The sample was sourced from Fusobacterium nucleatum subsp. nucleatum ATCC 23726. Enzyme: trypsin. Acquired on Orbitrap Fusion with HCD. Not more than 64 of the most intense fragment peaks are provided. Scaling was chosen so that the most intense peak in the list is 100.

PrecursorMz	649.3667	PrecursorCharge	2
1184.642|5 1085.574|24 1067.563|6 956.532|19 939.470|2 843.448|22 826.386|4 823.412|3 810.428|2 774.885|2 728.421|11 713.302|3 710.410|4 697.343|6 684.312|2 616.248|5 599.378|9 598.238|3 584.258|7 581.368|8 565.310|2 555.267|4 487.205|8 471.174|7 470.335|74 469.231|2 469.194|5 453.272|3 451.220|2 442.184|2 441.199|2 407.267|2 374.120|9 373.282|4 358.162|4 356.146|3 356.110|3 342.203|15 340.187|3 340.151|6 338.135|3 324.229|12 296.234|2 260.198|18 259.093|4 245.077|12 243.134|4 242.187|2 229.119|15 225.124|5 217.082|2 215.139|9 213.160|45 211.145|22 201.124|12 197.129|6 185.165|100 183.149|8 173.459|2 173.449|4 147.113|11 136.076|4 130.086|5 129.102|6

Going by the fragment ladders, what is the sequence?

Precursor m/z 649.3667, charge 2+, neutral mass 1296.719 Da.

y-ion ladder, read starting at the C-terminus, from H2O plus a proton (19.018):
y1 147.113: +128.095 = K
y2 260.198: +113.085 = L/I
y3 373.282: +113.084 = L/I
y4 470.335: +97.053 = P
y5 599.378: +129.043 = E
y6 728.421: +129.043 = E
y7 843.448: +115.027 = D
y8 956.532: +113.084 = L/I
y9 1085.574: +129.042 = E
y10 1184.642: +99.068 = V
Remaining mass between the last y ion and MH+: 113.08 = L/I

b ladder as read from the N-terminus, with a proton (1.007) as the base:
b2 213.160: +212.153 = a gap (could be L/I + V, in either order)
b3 342.203: +129.043 = E

Match = IVELDEEPLIK, mass (calc.) = 1296.718 Da. These steps cannot tell L from I.

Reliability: 0.99
Fragment ions: y1-H2O = 129.102, y1-NH3 = 130.086, y1 = 147.113, int. PL-CO = 183.149, a2 = 185.165, int. VE-CO = 201.124, int. PL = 211.145, b2 = 213.160, int. EL-CO = 215.139, int. DE-CO = 217.082, int. EL-H2O = 225.124, int. VE = 229.119, y2-H2O = 242.187, int. EL = 243.134, int. DE = 245.077, int. EE = 259.093, y2 = 260.198, int. PLI = 324.229, int. EEP-H2O = 338.135, int. ELD-H2O = 340.151, int. EPL = 340.187, b3 = 342.203, int. DEE-H2O = 356.110, int. EEP = 356.146, int. ELD = 358.162, y3 = 373.282, int. DEE = 374.120, int. EPLI = 453.272, int. EEPL = 469.231, y4 = 470.335, int. DEEP = 471.174, int. ELDE = 487.205, y5-H2O = 581.368, y5 = 599.378, y6-H2O = 710.410, y6 = 728.421, y7 = 843.448, y8 = 956.532, y9-H2O = 1067.563, y9 = 1085.574, y10 = 1184.642